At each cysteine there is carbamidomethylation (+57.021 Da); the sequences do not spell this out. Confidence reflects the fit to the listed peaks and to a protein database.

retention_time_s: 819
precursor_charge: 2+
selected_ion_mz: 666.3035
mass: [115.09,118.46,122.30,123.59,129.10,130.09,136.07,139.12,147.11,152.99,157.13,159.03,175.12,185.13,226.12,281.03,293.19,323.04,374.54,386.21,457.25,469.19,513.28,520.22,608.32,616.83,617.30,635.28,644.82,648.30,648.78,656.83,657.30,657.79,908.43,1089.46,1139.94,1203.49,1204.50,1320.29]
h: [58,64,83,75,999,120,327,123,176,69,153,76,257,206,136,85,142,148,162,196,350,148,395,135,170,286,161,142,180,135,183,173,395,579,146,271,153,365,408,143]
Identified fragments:
y1	175.12
b2-NH3	226.12
y3	386.21
y4	457.25
precursor-H2O++	657.30
precursor-NH3++	657.79
y9	1089.46
y10	1203.49
y10 M+1	1204.50
Best match: KNDEMQEAPNR
Reliability: very high
Other possibilities: none close
PTMs: none
Elemental formula: C52H86N18O21S
Explained intensity: 34%
Precursor neutral mass: 1330.592 Da
Order not fixed by the main ion series: D3-E7, P9-N10

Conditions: Experimental condition: run type: standard. The spectra were recorded with HCD fragmentation. Sample: chemically synthesised peptides.